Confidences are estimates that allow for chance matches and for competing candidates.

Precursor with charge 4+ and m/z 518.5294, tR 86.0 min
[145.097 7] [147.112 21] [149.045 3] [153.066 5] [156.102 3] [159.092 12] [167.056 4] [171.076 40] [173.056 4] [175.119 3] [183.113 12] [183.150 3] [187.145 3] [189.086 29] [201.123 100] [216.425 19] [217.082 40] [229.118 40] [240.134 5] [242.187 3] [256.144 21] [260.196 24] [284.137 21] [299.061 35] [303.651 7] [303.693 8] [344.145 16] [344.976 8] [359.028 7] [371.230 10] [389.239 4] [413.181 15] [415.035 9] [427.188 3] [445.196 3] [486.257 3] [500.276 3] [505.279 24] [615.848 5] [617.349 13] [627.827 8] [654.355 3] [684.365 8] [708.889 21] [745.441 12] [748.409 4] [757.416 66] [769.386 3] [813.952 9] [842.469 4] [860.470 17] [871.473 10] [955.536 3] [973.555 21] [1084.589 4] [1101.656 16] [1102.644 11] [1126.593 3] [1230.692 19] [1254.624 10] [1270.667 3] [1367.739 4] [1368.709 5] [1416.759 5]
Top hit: TDIDLPWEKLDKVEELK
Est. probability: 99%
PTMs: none
Formula: C94H151N21O31
Calculated mass: 2070.0885 Da
Precursor error: +0.0 ppm
Share of listed intensity explained: 71%
Protein: S-adenosylmethionine synthase (metK, Q8DT23)
Neutral mass: 2070.088 Da
Fragment matches:
mz,ion
201.12,int(DI-CO)
757.42,y12++
229.12,int(DI)
217.08,b2
189.09,a2
505.28,y12+++
260.20,y2
973.56,y8
147.11,y1
256.14,int(PW-CO)
708.89,y11++
284.14,int(PW)
1230.69,y10
860.47,y7
1101.66,y9
344.15,int(DID)
413.18,int(PWE)
617.35,y5
745.44,y6
159.09,imm W
871.47,y14++
371.23,y3-H2O
813.95,y13++
1416.76,y11
615.85,y10++
842.47,y7-H2O
389.24,y3
748.41,y12-H2O++
486.26,int(EKLD)
445.20,b4
955.54,y8-H2O
500.28,y4-H2O
769.39,int(PWEKLD)
242.19,y2-H2O

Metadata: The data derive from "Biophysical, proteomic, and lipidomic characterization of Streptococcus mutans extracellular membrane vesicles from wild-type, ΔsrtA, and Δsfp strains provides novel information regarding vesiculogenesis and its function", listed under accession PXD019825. Sample species: Streptococcus mutans serotype C. Experimental condition: material: cytoplasmic membrane; medium: Terleckyj defined medium; genotype: wild type. Enzymatic digestion was performed using trypsin. Measured on Q Exactive HF.